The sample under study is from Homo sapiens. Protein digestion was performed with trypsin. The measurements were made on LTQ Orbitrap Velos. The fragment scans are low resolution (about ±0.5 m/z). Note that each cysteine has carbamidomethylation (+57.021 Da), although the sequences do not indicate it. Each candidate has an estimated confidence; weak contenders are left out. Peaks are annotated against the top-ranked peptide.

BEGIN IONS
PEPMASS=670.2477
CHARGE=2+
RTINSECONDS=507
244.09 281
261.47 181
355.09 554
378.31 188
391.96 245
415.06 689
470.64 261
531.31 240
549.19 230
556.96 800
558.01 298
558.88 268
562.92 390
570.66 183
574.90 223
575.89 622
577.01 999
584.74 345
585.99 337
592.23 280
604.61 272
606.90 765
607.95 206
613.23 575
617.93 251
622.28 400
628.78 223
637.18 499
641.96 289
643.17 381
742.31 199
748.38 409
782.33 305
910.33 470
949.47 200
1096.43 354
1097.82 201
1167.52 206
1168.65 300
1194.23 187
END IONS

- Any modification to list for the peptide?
  No.

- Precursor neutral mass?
  The neutral mass is 1338.481 Da, from (m/z − 1.00728) × 2.

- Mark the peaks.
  {"622.28": "y5", "782.33": "y6", "910.33": "y7", "1096.43": "y9", "549.19": "y9++", "613.23": "y10++", "244.09": "b2"}

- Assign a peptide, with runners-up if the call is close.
  * DQGEQCDDMNK (confidence 99%)

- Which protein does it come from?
  Pappalysin-1 (PAPPA, Q13219), residues 955 to 965.

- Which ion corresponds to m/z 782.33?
  At m/z 782.33 the ion is y6, which denotes the last 6 residues (CDDMNK), charge 1+.

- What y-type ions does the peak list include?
  y5, y6, y7, y9 and y10.

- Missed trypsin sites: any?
  It has none.